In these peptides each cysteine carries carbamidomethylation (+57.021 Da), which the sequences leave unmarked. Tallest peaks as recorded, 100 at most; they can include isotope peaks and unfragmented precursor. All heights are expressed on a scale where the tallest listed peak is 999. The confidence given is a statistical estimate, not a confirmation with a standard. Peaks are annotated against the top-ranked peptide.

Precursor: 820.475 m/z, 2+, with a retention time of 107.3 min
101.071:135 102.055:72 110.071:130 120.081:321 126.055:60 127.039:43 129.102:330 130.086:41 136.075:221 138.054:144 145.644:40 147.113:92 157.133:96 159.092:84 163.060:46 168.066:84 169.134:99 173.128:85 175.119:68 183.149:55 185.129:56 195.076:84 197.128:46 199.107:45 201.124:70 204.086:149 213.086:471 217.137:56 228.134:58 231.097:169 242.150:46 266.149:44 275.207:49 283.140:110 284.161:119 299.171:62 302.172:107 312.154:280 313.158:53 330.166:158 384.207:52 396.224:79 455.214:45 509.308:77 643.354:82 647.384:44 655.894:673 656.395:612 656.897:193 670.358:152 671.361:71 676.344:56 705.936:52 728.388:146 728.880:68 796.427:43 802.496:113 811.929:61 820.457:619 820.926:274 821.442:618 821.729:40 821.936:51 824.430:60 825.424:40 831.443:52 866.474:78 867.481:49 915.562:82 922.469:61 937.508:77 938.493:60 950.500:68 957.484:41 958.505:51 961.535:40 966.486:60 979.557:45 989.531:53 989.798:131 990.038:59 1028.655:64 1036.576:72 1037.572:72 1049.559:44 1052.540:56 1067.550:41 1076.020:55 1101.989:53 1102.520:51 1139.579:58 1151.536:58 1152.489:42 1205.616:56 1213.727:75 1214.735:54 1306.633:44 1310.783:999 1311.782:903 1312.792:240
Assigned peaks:
* 147.113 = y1 +K
* 275.207 = y2 +K
* 915.562 = y7
* 1028.655 = y8 +L
* 1213.727 = y10 +GQ
* 1310.783 = y11 +P
* 655.894 = y11(2+)
* 231.097 = b2 +[Acetyl]-ST
* 330.166 = b3 +V
* 129.102 = y1-18
* 130.086 = y1-17
* 647.384 = y11-17(2+)
* 213.086 = b2-18
* 312.154 = b3-18
* 102.055 = a1
* 302.172 = a3
* 283.140 = internal PGQ
* 299.171 = internal GQL
* 396.224 = internal PGQL
* 509.308 = internal PGQLI
* 101.071 = imm Q
* 159.092 = imm W
* 313.158 = b3-18 13C
* 656.395 = y11(2+) 13C
* 656.897 = y11(2+) 13C2
* 1214.735 = y10 13C
* 1311.782 = y11 13C
* 1312.792 = y11 13C2
Peptide: [Acetyl]-STVPGQLIWEIVKK
Estimated confidence: 99%
Modified residues: acetylation on the N-terminus | Chemical formula: C77H126N18O21 | Matched intensity: 49% | Cleavages seen: 7 of 13 | Precursor neutral mass: 1638.935 Da | Order taken from the database: S1-T2, G5-Q6, I8-V12

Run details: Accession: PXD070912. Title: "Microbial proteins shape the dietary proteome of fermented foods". The sample: material: tempeh; extract: SDS lysate, S-Trap tryptic peptides. Protein digestion was performed with trypsin. Instrument = Orbitrap Exploris 480; fragmentation = HCD.